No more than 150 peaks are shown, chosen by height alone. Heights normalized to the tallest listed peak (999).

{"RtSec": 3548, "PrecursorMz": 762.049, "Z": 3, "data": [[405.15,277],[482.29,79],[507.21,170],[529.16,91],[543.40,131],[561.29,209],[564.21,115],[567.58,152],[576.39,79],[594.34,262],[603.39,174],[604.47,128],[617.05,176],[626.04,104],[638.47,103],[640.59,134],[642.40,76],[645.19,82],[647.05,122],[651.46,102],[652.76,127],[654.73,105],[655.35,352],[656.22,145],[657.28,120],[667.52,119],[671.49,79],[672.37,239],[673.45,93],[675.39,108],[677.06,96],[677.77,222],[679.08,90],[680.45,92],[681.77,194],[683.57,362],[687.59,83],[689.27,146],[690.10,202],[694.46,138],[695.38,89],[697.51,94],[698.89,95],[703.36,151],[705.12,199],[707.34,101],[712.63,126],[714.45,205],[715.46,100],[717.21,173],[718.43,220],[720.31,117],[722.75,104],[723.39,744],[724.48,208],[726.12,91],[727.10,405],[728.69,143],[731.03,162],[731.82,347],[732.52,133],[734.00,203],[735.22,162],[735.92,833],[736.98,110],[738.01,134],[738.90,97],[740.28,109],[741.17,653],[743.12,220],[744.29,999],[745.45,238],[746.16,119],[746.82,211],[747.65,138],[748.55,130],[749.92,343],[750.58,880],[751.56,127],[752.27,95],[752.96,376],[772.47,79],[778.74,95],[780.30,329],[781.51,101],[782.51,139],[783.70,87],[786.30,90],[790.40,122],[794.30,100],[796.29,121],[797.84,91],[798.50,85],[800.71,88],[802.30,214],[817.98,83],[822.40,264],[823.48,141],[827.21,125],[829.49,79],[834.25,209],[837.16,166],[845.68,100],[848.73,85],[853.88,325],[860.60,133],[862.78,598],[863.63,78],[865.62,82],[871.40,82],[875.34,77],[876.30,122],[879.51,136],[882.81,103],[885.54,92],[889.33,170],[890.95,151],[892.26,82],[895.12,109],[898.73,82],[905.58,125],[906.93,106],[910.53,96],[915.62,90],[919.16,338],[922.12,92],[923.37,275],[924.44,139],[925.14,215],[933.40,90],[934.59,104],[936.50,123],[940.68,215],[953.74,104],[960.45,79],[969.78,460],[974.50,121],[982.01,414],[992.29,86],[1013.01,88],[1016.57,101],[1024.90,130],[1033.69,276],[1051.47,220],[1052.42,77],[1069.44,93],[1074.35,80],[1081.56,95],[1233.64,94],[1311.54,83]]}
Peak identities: 507.21 y5+; 561.29 b5+; 594.34 y6+; 723.39 y7+; 724.48 y7+ isotope; 731.82 b12++; 772.47 b13-H2O++; 822.40 y8+; 823.48 y8+ isotope; 862.78 y15++; 875.34 b7+; 919.16 y16++; 923.37 y9+; 924.44 y9+ isotope; 953.74 b17++; 960.45 y17-H2O++; 969.78 y17++; 974.50 b8+; 1033.69 y18++; 1051.47 y10+; 1052.42 y10+ isotope; 1233.64 b10+
Top hit: FAQTLEK[Carbamidomethyl]VC[Carbamidomethyl]VQTVESGAMTK
Certainty: 0.60
Close rivals: FAQTLE[Carbamidomethyl]KVC[Carbamidomethyl]VQTVESGAMTK 0.10
Neutral mass: 2283.125 Da

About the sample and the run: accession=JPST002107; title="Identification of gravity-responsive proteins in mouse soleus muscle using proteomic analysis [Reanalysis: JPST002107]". Sample species: Mus musculus. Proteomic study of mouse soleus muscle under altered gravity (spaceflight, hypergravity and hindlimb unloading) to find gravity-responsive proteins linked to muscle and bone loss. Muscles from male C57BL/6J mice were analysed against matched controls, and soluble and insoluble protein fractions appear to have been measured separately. The peptides come from proteins digested with trypsin. Spectra were recorded on LTQ Orbitrap Elite using CID fragmentation. Low-resolution MS/MS; allow 0.5 m/z on fragment masses.